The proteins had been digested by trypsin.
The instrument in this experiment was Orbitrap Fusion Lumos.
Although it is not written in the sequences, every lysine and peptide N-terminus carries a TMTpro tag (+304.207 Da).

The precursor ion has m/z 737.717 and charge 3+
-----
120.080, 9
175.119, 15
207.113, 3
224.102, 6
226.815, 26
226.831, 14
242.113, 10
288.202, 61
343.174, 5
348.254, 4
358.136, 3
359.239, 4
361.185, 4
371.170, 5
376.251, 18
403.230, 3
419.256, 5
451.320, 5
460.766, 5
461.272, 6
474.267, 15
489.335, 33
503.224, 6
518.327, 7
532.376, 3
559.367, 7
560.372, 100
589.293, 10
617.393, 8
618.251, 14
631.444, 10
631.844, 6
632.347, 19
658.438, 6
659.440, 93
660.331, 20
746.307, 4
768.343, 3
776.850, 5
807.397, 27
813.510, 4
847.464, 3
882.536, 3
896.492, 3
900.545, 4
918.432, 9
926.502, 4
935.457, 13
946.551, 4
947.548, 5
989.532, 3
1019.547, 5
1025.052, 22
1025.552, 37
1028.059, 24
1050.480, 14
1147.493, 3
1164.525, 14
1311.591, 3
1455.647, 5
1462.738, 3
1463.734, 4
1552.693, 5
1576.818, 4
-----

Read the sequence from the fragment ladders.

The precursor, m/z 737.717 with charge state 3+, has neutral mass 2210.129 Da.

y-ion ladder, read starting at the C-terminus, from H2O plus a proton (19.018):
y1 175.119: +156.101 = R
y2 288.202: +113.083 = L/I
y3 403.230: +115.028 = D
y4 474.267: +71.037 = A
y5 589.293: +115.026 = D
y6 660.331: +71.038 = A
y7 807.397: +147.066 = F
y8 935.457: +128.060 = Q
y9 1050.480: +115.023 = D
y10 1164.525: +114.045 = N
y11 1311.591: +147.066 = F
y13 1455.647: +144.056 = tentatively G + S, order unknown
y14 1552.693: +97.046 = P
From: last y ion; to: whole peptide (MH+); difference: 658.44 = a gap of unknown composition

b series from the N-terminal end, starting value H+ (1.007):
b1 376.251: +375.244 = A with the terminal +304.21
b2 489.335: +113.084 = L/I
b3 560.372: +71.037 = A
b4 659.440: +99.068 = V
b6 813.510: +154.070 = tentatively G + P, order unknown
b7 900.545: +87.035 = S

Given the precursor mass, the b ion at 813.510 and the y ion at 1455.647 break bonds that are 57.01 apart: G

The match is AIAVPGSFNDQFADADIR (calculated mass 2210.129 Da). Caveat: nothing in these steps tells L from I.

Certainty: 99%
Matched peaks:
- 120.080: imm F
- 175.119: y(1)
- 224.102: int. PGS-H2O
- 242.113: int. PGS
- 288.202: y(2)
- 348.254: a(1)
- 358.136: int. NDQ
- 376.251: b(1)
- 403.230: y(3)
- 474.267: y(4)
- 489.335: b(2)
- 503.224: int. PGSFN
- 532.376: a(3)
- 560.372: b(3)
- 589.293: y(5)
- 618.251: int. PGSFND
- 631.444: a(4)
- 659.440: b(4)
- 660.331: y(6)
- 768.343: y(14)-NH3++
- 776.850: y(14)++
- 807.397: y(7)
- 813.510: b(6)
- 882.536: b(7)-H2O
- 900.545: b(7)
- 935.457: y(8)
- 1050.480: y(9)
- 1147.493: y(10)-NH3
- 1164.525: y(10)
- 1311.591: y(11)
- 1455.647: y(13)
- 1552.693: y(14)